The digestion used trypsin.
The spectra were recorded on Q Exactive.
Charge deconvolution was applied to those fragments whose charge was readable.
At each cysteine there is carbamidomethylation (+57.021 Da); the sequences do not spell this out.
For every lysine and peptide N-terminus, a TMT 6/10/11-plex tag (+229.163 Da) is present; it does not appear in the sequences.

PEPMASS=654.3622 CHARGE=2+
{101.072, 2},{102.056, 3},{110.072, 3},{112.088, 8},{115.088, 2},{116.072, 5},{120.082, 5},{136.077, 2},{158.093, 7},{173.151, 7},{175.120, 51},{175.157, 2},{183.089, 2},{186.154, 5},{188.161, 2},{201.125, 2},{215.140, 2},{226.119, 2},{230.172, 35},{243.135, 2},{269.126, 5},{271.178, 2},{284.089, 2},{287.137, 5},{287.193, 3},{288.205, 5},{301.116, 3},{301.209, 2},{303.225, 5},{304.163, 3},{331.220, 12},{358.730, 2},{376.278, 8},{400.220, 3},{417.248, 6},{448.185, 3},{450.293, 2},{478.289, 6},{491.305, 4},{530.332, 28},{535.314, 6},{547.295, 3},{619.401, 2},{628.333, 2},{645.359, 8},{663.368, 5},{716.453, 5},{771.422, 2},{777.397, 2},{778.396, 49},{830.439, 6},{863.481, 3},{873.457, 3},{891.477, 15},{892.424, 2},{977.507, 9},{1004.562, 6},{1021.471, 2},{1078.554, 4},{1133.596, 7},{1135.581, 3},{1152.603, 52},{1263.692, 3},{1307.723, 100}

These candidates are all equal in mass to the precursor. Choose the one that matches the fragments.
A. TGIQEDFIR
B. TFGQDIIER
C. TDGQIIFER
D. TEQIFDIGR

TFGQDIIER (B).

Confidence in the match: near certain, 99%
Ion assignments:
m/z 175.120: y1
m/z 304.163: y2
m/z 417.248: y3
m/z 530.332: y4
m/z 645.359: y5
m/z 830.439: y7
m/z 977.507: y8
m/z 331.220: b1
m/z 478.289: b2
m/z 535.314: b3
m/z 663.368: b4
m/z 778.396: b5
m/z 891.477: b6
m/z 1004.562: b7
m/z 1133.596: b8
m/z 158.093: y1-NH3
m/z 287.137: y2-NH3
m/z 400.220: y3-NH3
m/z 628.333: y5-NH3
m/z 303.225: a1
m/z 450.293: a2
m/z 863.481: a6
m/z 1307.723: prec
m/z 215.140: internal IE-CO
m/z 243.135: internal IE
m/z 301.116: internal GQD
m/z 448.185: internal FGQD
m/z 101.072: Q immonium
m/z 102.056: E immonium
m/z 112.088: R-NH3 immonium
m/z 120.082: F immonium
m/z 230.172: cleaved tag